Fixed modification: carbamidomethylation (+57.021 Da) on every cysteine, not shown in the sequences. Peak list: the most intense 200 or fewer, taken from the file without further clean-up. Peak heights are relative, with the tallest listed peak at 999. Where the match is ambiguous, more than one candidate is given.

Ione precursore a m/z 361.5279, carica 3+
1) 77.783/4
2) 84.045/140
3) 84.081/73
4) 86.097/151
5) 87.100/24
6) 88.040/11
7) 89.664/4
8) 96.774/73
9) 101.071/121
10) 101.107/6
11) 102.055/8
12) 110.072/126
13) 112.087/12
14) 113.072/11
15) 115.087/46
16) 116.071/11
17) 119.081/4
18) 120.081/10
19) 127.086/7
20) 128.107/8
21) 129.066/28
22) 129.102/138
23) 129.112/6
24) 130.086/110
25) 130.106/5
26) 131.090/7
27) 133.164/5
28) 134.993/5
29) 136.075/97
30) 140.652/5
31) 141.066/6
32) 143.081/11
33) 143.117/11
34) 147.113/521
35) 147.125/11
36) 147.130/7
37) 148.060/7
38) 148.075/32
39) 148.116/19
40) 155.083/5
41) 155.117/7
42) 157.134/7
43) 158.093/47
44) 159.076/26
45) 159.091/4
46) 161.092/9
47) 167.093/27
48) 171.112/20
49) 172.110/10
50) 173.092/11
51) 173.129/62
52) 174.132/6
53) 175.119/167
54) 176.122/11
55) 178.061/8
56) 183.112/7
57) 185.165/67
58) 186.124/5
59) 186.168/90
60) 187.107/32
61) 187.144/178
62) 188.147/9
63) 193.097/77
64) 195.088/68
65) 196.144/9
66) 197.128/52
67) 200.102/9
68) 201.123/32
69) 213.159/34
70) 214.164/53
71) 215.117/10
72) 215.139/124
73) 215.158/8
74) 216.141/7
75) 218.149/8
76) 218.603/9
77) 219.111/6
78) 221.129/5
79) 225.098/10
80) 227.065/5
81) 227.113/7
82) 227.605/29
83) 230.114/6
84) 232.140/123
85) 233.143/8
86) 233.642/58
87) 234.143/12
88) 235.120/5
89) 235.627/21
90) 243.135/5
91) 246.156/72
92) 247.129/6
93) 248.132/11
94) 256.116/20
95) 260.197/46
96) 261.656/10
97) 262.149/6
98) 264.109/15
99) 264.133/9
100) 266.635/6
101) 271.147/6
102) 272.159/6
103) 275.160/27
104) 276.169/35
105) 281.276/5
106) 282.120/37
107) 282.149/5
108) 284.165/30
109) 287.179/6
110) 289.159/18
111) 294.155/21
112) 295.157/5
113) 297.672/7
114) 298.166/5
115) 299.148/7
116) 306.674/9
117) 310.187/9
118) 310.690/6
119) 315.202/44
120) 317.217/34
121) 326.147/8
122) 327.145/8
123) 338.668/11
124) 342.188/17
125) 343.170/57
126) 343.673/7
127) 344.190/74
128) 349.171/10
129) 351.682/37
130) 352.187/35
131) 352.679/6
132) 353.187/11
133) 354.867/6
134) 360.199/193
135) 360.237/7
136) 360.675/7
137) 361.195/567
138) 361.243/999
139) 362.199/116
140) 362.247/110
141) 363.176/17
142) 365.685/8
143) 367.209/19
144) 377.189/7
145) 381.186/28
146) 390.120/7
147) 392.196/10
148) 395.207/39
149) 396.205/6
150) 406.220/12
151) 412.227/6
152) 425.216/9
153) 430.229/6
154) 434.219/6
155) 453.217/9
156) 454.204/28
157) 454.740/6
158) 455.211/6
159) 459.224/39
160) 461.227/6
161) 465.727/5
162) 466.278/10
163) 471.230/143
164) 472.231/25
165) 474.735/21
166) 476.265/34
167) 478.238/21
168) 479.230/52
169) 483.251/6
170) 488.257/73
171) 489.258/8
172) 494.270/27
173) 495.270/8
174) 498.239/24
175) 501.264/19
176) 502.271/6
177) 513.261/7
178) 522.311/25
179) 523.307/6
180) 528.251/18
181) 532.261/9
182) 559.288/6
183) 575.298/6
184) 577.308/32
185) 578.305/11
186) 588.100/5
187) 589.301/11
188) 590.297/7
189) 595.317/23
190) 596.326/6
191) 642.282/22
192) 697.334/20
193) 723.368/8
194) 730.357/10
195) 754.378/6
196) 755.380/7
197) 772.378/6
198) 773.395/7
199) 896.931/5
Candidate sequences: {"VGHSLTQQGR": 0.99}
Modifications: none | Molecular formula: C44H75N17O15 | Precursor error: -0.9 ppm | Explained intensity: 24% | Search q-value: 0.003 | Neutral mass: 1081.562 Da
Fragment annotation: immonium Q-NH3 84.045, immonium L/I 86.097, immonium L/I isotope 87.100, immonium Q 101.071, immonium H 110.072, immonium R-NH3 112.087, a2 129.102, immonium R 129.112, a2 isotope 130.106, y1-NH3 158.093, y1 175.119, y1 isotope 176.122, y2-NH3 215.117, y2 232.140, y2 isotope 233.143, internal GHS-H2O 264.109, internal GHS 282.120, b6-H2O++ 289.159, b3 294.155, b3 isotope 295.157, b6++ 298.166, y3-H2O 342.188, y3-NH3 343.170, b4-H2O 363.176, b4 381.186, y7++ 395.207, internal SLTQ 430.229, a5 466.278, y4-NH3 471.230, y4-NH3 isotope 472.231, b5-H2O 476.265, y9-H2O++ 483.251, y4 488.257, y4 isotope 489.258, b5 494.270, b5 isotope 495.270, b6-H2O 577.308, y5 589.301, b6 595.317, b7 723.368

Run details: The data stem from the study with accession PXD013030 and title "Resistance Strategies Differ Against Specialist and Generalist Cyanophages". Proteins were proteolysed with trypsin. Run on Q Exactive, fragmented with HCD.